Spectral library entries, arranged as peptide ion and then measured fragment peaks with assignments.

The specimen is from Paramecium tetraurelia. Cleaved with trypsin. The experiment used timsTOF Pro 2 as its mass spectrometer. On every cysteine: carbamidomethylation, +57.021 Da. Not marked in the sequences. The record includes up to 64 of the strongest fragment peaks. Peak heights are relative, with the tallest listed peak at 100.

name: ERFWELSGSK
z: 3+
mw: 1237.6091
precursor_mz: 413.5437
ions:
  86.10: 93  # immonium L/I
  88.94: 7
  102.06: 17  # a(1)
  120.08: 77  # immonium F
  129.10: 54  # y(1)-H2O
  130.06: 45
  130.09: 13  # y(1)-NH3
  136.08: 77
  139.38: 7
  147.11: 36  # y(1)
  159.09: 12  # immonium W
  197.13: 8
  201.12: 9  # internal LS
  234.15: 15  # y(2)
  256.94: 62
  268.96: 12
  286.97: 50
  287.65: 6
  291.16: 14  # y(3)
  296.96: 13
  314.97: 47
  332.99: 42
  348.93: 72
  372.87: 13
  376.87: 17
  378.20: 100  # y(4)
  390.88: 12
  394.94: 11
  433.22: 11  # b(3)
  491.28: 44  # y(5)
  573.29: 17
  591.30: 14
  619.30: 41  # b(4)
  620.31: 20
  748.33: 69  # b(5)
  1057.65: 14
  1201.71: 14
Posterior probability: 0.99

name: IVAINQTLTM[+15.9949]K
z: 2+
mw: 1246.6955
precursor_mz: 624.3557
ions:
  101.07: 8  # immonium Q
  102.06: 5
  102.24: 5
  120.08: 12
  129.07: 6
  129.10: 18  # y(1)-H2O
  136.08: 7
  147.11: 5  # y(1)
  157.13: 8  # internal AI-CO
  175.12: 7
  185.13: 9  # internal AI
  185.16: 100  # a(2)
  201.12: 6
  213.16: 75  # b(2)
  228.13: 7  # internal IN
  271.01: 5
  284.20: 42  # b(3)
  371.80: 6
  395.19: 10  # y(3)
  517.24: 7
  525.75: 28
  609.32: 10  # y(5)
  615.33: 9
  763.72: 9
  779.67: 11
  787.42: 16  # y(7)-CH4SO
  810.94: 9
  824.41: 11
  830.36: 12
  851.42: 31  # y(7)
  852.41: 11
  901.51: 10
  905.43: 9
  964.50: 18  # y(8)
  971.54: 45  # y(9)-CH4SO
  1035.54: 64  # y(9)
Posterior probability: 0.99

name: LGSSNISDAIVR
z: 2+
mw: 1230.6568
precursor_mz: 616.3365
ions:
  86.10: 37  # immonium L/I
  87.06: 3  # immonium N
  96.61: 2
  101.07: 3
  115.15: 2
  120.08: 7
  129.10: 9
  130.09: 2
  136.08: 3
  143.12: 3  # a(2)
  147.11: 7
  159.09: 11
  171.11: 15  # b(2)
  175.07: 2  # internal SS
  175.12: 10  # y(1)
  179.59: 2
  183.11: 2
  196.14: 3
  214.15: 9
  216.25: 2
  221.10: 2
  242.15: 3
  249.12: 3
  258.14: 3  # b(3)
  274.19: 3  # y(2)
  293.32: 2
  302.17: 3
  330.17: 3
  368.48: 2
  387.27: 4  # y(3)
  395.22: 2
  396.19: 4
  406.29: 3
  414.20: 4
  424.18: 4
  442.19: 4  # b(5)-NH3
  458.31: 22  # y(4)
  459.22: 3  # b(5)
  497.12: 3
  527.28: 3
  573.33: 13  # y(5)
  600.83: 3
  607.82: 3  # p-NH3^2
  660.37: 100  # y(6)
  773.45: 24  # y(7)
  805.38: 4
  887.49: 27  # y(8)
  892.45: 5
  974.52: 6  # y(9)
  975.51: 4
  991.51: 6
  1061.54: 5  # y(10)
  1118.57: 8  # y(11)
Posterior probability: 0.99

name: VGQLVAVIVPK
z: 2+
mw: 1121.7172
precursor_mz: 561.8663
ions:
  84.04: 13  # immonium Q-NH3
  84.08: 8  # immonium K-NH3
  86.10: 47  # immonium L/I
  98.80: 6
  101.07: 46  # immonium Q
  120.08: 89
  121.24: 6
  127.09: 8
  129.10: 15  # a(2)
  130.09: 9  # y(1)-NH3
  143.12: 9
  143.69: 6
  147.11: 12  # y(1)
  157.10: 13  # b(2)
  178.05: 8
  185.09: 8
  186.09: 11  # internal GQ
  191.12: 100
  213.16: 9  # internal LV
  219.11: 12
  232.00: 7
  240.17: 8
  244.16: 85  # y(2)
  260.20: 9
  263.10: 10
  284.20: 8  # internal LVA
  285.15: 61  # b(3)
  321.91: 44
  343.23: 12  # y(3)
  346.14: 8
  353.22: 9
  383.26: 11  # internal LVAV
  398.24: 9  # b(4)
  626.42: 41  # y(6)
  725.49: 58  # y(7)
  788.49: 13
  838.57: 21  # y(8)
  848.46: 13
  903.51: 73
  1023.66: 12  # y(10)
  1107.33: 11
Posterior probability: 0.99

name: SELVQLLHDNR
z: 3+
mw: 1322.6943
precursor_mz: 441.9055
ions:
  101.07: 20  # immonium Q
  102.05: 6  # immonium E
  104.29: 5
  110.07: 11  # immonium H
  111.04: 6
  120.08: 56
  126.05: 25
  129.05: 7
  129.10: 13
  136.08: 10
  143.12: 23
  144.07: 8
  147.11: 8
  154.05: 31
  161.96: 10
  166.57: 5
  171.08: 36
  175.12: 7  # y(1)
  185.16: 47  # internal LV-CO
  189.09: 91  # a(2)
  191.12: 7
  195.11: 5
  198.12: 6
  205.95: 6
  213.16: 13  # internal LV
  215.03: 5
  217.08: 62  # b(2)
  219.97: 8
  228.13: 24  # internal VQ
  233.16: 7
  240.13: 6
  242.15: 9  # internal QL
  244.16: 9
  253.93: 7
  257.16: 31
  261.16: 7
  271.13: 6  # y(4)^2
  271.94: 9
  277.20: 6
  281.92: 6
  289.16: 74  # y(2)
  299.93: 100
  301.19: 13
  330.17: 9  # b(3)
  341.22: 29  # internal LVQ
  343.93: 9
  361.87: 10
  372.22: 9
  384.21: 11  # y(6)^2
  404.19: 9  # y(3)
  439.73: 7  # y(7)-NH3^2
  454.30: 8  # internal LVQL
  485.31: 36
  497.77: 9  # y(8)^2
  541.25: 55  # y(4)
  543.26: 8
  598.39: 62
  654.33: 84  # y(5)
  656.40: 9
  767.41: 69  # y(6)
  779.21: 16
  877.45: 23
  895.48: 27  # y(7)
  987.96: 12
Posterior probability: 0.99